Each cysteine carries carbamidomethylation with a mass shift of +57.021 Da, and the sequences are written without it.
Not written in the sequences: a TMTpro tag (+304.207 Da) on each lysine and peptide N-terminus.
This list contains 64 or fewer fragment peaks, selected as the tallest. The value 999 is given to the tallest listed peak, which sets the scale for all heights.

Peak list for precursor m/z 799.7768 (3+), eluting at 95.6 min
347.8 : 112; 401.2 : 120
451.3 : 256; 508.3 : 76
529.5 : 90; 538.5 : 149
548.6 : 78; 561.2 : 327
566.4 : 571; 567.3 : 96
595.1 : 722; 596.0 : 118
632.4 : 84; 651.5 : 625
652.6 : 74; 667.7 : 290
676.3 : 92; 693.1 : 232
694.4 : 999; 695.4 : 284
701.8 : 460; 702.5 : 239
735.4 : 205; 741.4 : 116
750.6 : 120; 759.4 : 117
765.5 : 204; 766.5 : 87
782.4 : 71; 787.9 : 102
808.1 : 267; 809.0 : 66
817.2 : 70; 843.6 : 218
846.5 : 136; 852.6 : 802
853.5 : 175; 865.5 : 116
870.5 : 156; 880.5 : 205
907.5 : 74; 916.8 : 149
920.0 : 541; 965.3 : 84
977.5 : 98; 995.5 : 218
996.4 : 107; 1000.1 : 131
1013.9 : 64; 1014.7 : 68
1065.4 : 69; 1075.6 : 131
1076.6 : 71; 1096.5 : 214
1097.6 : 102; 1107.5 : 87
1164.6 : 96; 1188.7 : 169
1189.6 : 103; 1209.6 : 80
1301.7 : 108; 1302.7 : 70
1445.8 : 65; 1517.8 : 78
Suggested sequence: VLEAETQILTDWQDK
How sure: firm, 99%
Modified residues: only the fixed ones
Chemical formula: C95[13C]14H175N21[15N]4O34
Monoisotopic mass: 2396.3084 Da
Precursor error: +0.1 ppm
Share of listed intensity explained: 65%
Cleavages seen: 9 of 14
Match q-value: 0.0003
Protein match: Transcriptional adapter 3 (TADA3, O75528)
Location: 63-77
Protein's organism: Homo sapiens
Order not shown by the fragments: V1-E5, T6-Q7
Peaks accounted for:
y_3(2+)	347.8
y_1	451.3
b_7-H2O(2+)	529.5
b_7(2+)	538.5
y_2	566.4
y_2 M+1	567.3
b_8(2+)	595.1
b_9(2+)	651.5
b_10-H2O(2+)	693.1
y_3	694.4
y_3 M+1	695.4
b_10(2+)	701.8
b_11-H2O(2+)	750.6
b_11(2+)	759.4
b_12-H2O(2+)	843.6
b_5	846.5
b_12(2+)	852.6
y_4	880.5
b_13-H2O(2+)	907.5
b_13(2+)	916.8
y_5-H2O	977.5
y_5	995.5
y_5 M+1	996.4
b_7	1075.6
b_7 M+1	1076.6
y_6	1096.5
y_6 M+1	1097.6
b_8	1188.7
b_8 M+1	1189.6
y_7	1209.6
b_9	1301.7
b_9 M+1	1302.7
b_11	1517.8

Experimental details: The sample comes from Homo sapiens. Conditions of this sample: material: retina (macular punch inferior to fovea); mixed in multiplex: post-mortem interval 12 h and 18 h, 7 donors; fraction: high pH fraction 26% acetonitrile. Digestion protease: trypsin. Spectra from Orbitrap Eclipse, fragmentation method CID. Fragment m/z values are accurate only to about 0.5.